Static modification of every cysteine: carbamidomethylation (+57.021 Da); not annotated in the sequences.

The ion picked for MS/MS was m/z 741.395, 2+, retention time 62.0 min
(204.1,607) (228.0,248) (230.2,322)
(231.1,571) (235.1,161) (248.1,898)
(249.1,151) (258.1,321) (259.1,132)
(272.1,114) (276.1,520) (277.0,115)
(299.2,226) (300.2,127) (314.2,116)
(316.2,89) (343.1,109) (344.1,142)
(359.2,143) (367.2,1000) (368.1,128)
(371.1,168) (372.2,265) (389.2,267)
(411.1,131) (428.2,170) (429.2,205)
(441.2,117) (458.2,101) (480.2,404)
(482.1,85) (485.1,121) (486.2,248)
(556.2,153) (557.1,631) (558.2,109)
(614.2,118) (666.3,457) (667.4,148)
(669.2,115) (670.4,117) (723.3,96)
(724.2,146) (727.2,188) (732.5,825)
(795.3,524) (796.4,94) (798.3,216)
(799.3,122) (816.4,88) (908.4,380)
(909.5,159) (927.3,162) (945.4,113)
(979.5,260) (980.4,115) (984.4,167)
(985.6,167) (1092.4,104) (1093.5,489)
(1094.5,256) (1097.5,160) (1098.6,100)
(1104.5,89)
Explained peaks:
* 204.1 = y2 +GK
* 367.2 = y3 +Y
* 480.2 = y4 +L
* 666.3 = y5 +W
* 795.3 = y6 +E
* 908.4 = y7 +L
* 979.5 = y8 +A
* 1093.5 = y9 +N
* 276.1 = b2 +QF
* 389.2 = b3 +I
* 816.4 = b7
* 258.1 = b2-H2O
* 371.1 = b3-H2O
* 372.2 = b3-NH3
* 485.1 = b4-H2O
* 486.2 = b4-NH3
* 556.2 = b5-H2O
* 557.1 = b5-NH3
* 670.4 = b6-NH3
* 798.3 = b7-H2O
* 984.4 = b8-H2O
* 1097.5 = b9-H2O
* 248.1 = a2
* 732.5 = precursor-H2O^2
* 368.1 = y3 13C
* 558.2 = b5-NH3 13C
* 667.4 = y5 13C
* 796.4 = y6 13C
* 909.5 = y7 13C
* 980.4 = y8 13C
* 1094.5 = y9 13C
* 1098.6 = b9-H2O 13C
Likeliest peptide: QFINALEWLYGK [99%]
Modifications: none | Theoretical neutral mass: 1480.7715 Da | Bond coverage: 9 of 11 | Protein: Uncharacterized protein YbbA (ybbA, P55192) | Position in protein: 234-245 | Neutral mass: 1480.775 Da | Residues whose order the peaks leave open: Q1-F2, G11-K12

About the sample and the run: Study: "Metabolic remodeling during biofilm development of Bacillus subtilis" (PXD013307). Taxonomy: Bacillus subtilis subsp. subtilis NCIB 3610 = ATCC 6051 = DSM 10. Sample details: strain: NCIB 3610; material: pellicle biofilm cells; time: 32 h. Proteolytic enzyme: trypsin. For these spectra the fragmentation method was HCD. The fragment scans are low resolution (about ±0.5 m/z).